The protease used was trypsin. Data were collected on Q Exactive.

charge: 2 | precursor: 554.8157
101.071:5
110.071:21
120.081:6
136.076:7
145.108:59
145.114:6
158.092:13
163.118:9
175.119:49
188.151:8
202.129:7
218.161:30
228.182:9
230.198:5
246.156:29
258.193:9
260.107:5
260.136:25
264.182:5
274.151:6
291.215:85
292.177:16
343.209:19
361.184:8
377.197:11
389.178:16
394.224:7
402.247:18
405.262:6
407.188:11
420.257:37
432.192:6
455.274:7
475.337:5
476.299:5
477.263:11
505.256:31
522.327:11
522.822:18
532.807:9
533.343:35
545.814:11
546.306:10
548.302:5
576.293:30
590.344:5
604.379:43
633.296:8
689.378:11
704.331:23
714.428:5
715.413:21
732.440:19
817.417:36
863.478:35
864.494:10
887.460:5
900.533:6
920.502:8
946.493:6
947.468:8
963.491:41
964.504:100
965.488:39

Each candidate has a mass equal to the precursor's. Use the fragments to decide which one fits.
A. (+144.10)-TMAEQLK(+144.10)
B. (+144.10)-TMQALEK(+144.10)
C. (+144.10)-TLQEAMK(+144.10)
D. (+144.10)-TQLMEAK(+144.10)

Answer: B
Ion matches (b and y): 5 for A, 11 for B, 3 for C and 3 for D.

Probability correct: 99%
Explained peaks: 101.07 Imm-Q, 145.11 intact tag, 218.16 a1, 246.16 b1, 260.11 internal MQ, 291.22 y1, 377.20 b2, 402.25 y2-H2O, 420.26 y2, 477.26 a3, 505.26 b3, 533.34 y3, 545.81 prec-H2O++, 546.31 prec-NH3++, 548.30 a4, 576.29 b4, 604.38 y4, 689.38 b5, 714.43 y5-H2O, 715.41 y5-NH3, 732.44 y5, 863.48 y6